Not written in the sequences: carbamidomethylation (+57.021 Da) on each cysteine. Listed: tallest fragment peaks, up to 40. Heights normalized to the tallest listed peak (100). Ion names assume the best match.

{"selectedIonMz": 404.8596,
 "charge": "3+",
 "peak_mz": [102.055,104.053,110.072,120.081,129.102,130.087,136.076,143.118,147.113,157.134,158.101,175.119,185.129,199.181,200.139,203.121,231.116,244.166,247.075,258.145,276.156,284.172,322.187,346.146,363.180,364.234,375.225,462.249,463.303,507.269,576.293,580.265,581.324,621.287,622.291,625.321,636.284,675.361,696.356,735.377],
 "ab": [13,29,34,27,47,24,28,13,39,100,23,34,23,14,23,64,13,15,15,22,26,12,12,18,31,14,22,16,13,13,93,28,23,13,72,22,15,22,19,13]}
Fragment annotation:
m/z 147.113: y1 +K
m/z 284.172: y2 +H
m/z 129.102: y1-H2O
m/z 130.087: y1-NH3
m/z 102.055: immonium E
m/z 110.072: immonium H
Best match: VDNGDELWHK - 0.60
Observed mass: 1211.557 Da

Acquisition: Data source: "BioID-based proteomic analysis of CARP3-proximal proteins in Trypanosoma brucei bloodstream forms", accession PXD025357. The origin of the sample is Trypanosoma brucei. The sample: material: cells; time: bloodstream form. Digestion was done with trypsin. Run on Q Exactive. Peaks come from MaxQuant's processed lists, in which most multiply charged fragments are given as 1+.